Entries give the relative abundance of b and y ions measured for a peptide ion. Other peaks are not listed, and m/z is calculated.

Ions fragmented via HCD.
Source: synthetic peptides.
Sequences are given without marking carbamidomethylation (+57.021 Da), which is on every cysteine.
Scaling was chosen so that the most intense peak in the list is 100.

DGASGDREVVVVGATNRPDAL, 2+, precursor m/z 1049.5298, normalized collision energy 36
173.056:2 b2
244.093:4 b3
415.219:13 y4
659.274:4 b7
685.363:2 y6
788.317:4 b8
798.447:36 y15 2+
842.424:14 b17 2+
857.448:3 y8
887.385:3 b9
890.950:33 b18 2+
914.469:15 y9
927.987:3 y18 2+
948.464:60 b19 2+
963.506:3 y19 2+
983.982:7 b20 2+
986.454:8 b10
992.016:100 y20 2+
1013.537:10 y10
1085.522:7 b11
1112.606:9 y11
1184.591:7 b12
1211.674:5 y12
1310.743:4 y13

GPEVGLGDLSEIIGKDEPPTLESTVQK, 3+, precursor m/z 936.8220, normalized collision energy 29
147.113:4 y1
155.081:37 b2
275.171:10 y2
284.124:100 b3
374.240:6 y3
383.193:26 b4
440.214:11 b5
475.287:5 y4
550.303:38 y10 2+
553.298:16 b6
562.320:11 y5
610.320:3 b7
691.362:10 y6
725.346:5 b8
736.386:5 y13 2+
764.896:10 y14 2+
804.446:5 y7
821.438:9 y15 2+
838.430:5 b9
855.433:4 b17 2+
905.494:4 y8
942.502:3 y17 2+
986.018:10 y18 2+
1002.547:11 y9
1042.560:8 y19 2+
1054.505:4 b11
1099.599:47 y10
1128.584:37 y21 2+
1185.126:14 y22 2+
1213.637:73 y23 2+
1228.642:10 y11
1263.171:25 y24 2+
1280.673:4 b13
1327.692:18 y25 2+
1343.669:11 y12
1528.785:11 y14
1641.869:6 y15

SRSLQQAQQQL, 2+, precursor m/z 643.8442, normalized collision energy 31
132.102:7 y1
244.140:10 b2
260.160:17 y2
286.661:6 b5 2+
331.172:5 b3
350.690:11 b6 2+
386.209:19 b7 2+
388.219:6 y3
444.257:19 b4
450.238:12 b8 2+
514.268:17 b9 2+
572.315:53 b5
578.297:13 b10 2+
700.374:62 b6
771.411:79 b7
899.469:100 b8
1027.528:54 b9
1155.587:4 b10

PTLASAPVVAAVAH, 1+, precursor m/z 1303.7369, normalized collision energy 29
156.077:8 y1
199.108:3 b2
227.114:10 y2
312.192:9 b3
326.182:6 y3
383.229:27 b4
397.219:14 y4
468.257:28 y5
470.261:14 b5
541.298:57 b6
567.325:32 y6
638.351:11 b7
737.419:31 b8
763.446:100 y8
834.483:18 y9
836.488:39 b9
907.525:51 b10
921.515:16 y10
978.562:53 b11
992.552:10 y11
1077.630:60 b12
1105.636:9 y12
1148.667:47 b13

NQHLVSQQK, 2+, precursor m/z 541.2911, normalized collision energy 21
147.113:17 y1
243.109:41 b2
275.171:5 y2
380.168:31 b3
420.240:100 y7 2+
484.270:9 y8 2+
490.262:42 y4
493.252:30 b4
589.330:38 y5
592.320:34 b5
702.414:35 y6
839.473:82 y7
935.469:21 b8

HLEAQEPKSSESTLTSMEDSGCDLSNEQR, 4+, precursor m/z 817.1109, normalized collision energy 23
175.119:37 y1
251.150:15 b2
303.178:26 y2
380.193:12 b3
546.263:49 y4
579.289:14 b5
633.295:100 y5
708.331:67 b6
712.836:59 b13 2+
729.995:13 b20 3+
746.379:30 y6
769.378:32 b14 2+
805.384:18 b7
819.902:46 b15 2+
861.406:50 y7
863.418:30 b16 2+
988.422:11 b27 3+
993.460:28 b18 2+
1021.437:24 y8
1050.973:22 b19 2+
1078.458:42 y9
1094.489:19 b20 2+
1165.490:33 y10
1260.529:32 b23 2+
1280.517:26 y11
1409.560:15 y12

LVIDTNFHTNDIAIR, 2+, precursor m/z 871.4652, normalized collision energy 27
175.119:19 y1
213.160:38 b2
288.203:6 y2
326.244:6 b3
359.240:17 y3
441.271:8 b4
470.254:4 y8 2+
470.748:2 b8 2+
472.324:37 y4
542.318:5 b5
543.788:4 y9 2+
587.351:6 y5
600.810:6 y10 2+
651.333:52 y11 2+
656.361:5 b6
701.394:15 y6
708.847:39 y12 2+
765.389:100 y13 2+
802.442:44 y7
803.430:22 b7
814.923:18 y14 2+
939.501:60 y8
940.489:32 b8
1041.536:6 b9
1086.569:29 y9
1155.579:3 b10
1200.612:22 y10
1270.606:19 b11
1301.660:15 y11
1383.690:6 b12
1416.687:25 y12
1454.727:6 b13
1529.771:15 y13
1567.812:8 b14

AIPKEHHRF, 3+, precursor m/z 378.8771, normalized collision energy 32
185.128:12 b2
230.127:10 y3 2+
298.656:8 y4 2+
322.187:14 y2
363.178:7 y5 2+
427.225:45 y6 2+
459.246:45 y3
475.751:93 y7 2+
596.305:55 y4
725.348:100 y5
853.443:39 y6

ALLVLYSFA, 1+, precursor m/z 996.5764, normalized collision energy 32
185.128:27 b2
237.123:9 y2
298.213:100 b3
324.155:4 y3
397.281:58 b4
487.219:1 y4
510.365:11 b5
600.303:1 y5
673.428:2 b6
760.460:1 b7

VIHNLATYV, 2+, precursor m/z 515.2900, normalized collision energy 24
118.086:45 y1
213.160:1 b2
281.150:76 y2
350.219:5 b3
375.219:9 b7 2+
382.197:11 y3
456.751:15 b8 2+
464.262:6 b4
577.346:17 b5
648.383:34 b6
749.430:100 b7
817.420:4 y7
912.494:42 b8

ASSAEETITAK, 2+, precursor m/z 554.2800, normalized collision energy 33
147.113:23 y1
159.076:73 b2
218.150:22 y2
246.108:4 b3
319.198:48 y3
396.211:7 y7 2+
431.729:10 y8 2+
432.282:16 y4
475.245:6 y9 2+
533.329:36 y5
662.372:78 y6
791.415:100 y7
862.452:66 y8
949.484:76 y9
1036.516:7 y10

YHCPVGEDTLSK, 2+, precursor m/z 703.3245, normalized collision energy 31
147.113:4 y1
234.145:12 y2
301.130:100 b2
347.229:3 y3
448.277:9 y4
461.160:57 b3
473.248:1 y9 2+
530.214:2 b9 2+
553.263:6 y10 2+
563.304:4 y5
621.793:18 y11 2+
657.281:3 b5
692.346:2 y6
749.368:16 y7
843.345:2 b7
848.436:4 y8
945.489:75 y9
958.372:3 b8
1059.420:3 b9
1105.519:53 y10
1172.504:2 b10